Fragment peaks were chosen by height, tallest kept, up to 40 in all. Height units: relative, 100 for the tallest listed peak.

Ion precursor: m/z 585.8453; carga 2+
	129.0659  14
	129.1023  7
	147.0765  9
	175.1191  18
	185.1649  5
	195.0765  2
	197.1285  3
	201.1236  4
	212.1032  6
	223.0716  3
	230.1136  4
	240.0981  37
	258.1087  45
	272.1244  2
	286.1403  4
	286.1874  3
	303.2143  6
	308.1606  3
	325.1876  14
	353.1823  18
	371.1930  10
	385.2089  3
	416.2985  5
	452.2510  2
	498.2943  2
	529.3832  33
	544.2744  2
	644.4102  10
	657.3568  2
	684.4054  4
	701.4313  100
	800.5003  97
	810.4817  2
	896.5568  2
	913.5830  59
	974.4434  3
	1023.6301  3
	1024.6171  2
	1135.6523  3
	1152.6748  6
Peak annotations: 175.12 y1 +R | 303.21 y2 +K | 416.30 y3 +I | 529.38 y4 +L | 644.41 y5 +D | 701.43 y6 +G | 800.50 y7 +V | 913.58 y8 +I | 258.11 b2 +EQ | 371.19 b3 +I | 286.19 y2-17 | 684.41 y6-17 | 896.56 y8-17 | 1023.63 y9-18 | 1024.62 y9-17 | 240.10 b2-18 | 353.18 b3-18 | 452.25 b4-18 | 230.11 a2 | 272.12 int(VGD) | 286.14 int(GDL) | 385.21 int(IVGD)
Candidate: EQIVGDLIKR, probability 99%
Modifications: none | Matched intensity: 84% | Bond coverage: 8 of 9 | Source protein: Heat shock protein hsp-6 (hsp-6, P11141) | Residues: 331-340 | Specificity: one end was not made by the enzyme

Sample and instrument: Species: Caenorhabditis elegans. The sample: strain: syp-4::ha(ie29); gfp::cosa-1(meIs8); genotype: HA-tagged SYP-4, GFP-tagged COSA-1; material: meiotic nuclei from germline; time: young adult (48 hours after L1); medium: peptone-enriched nematode growth medium with E. coli OP50; treatment: bait: anti-HA antibody (SYP-4::HA); extract: anti-HA immunoprecipitation, in-gel digestion. The proteins had been digested by chymotrypsin.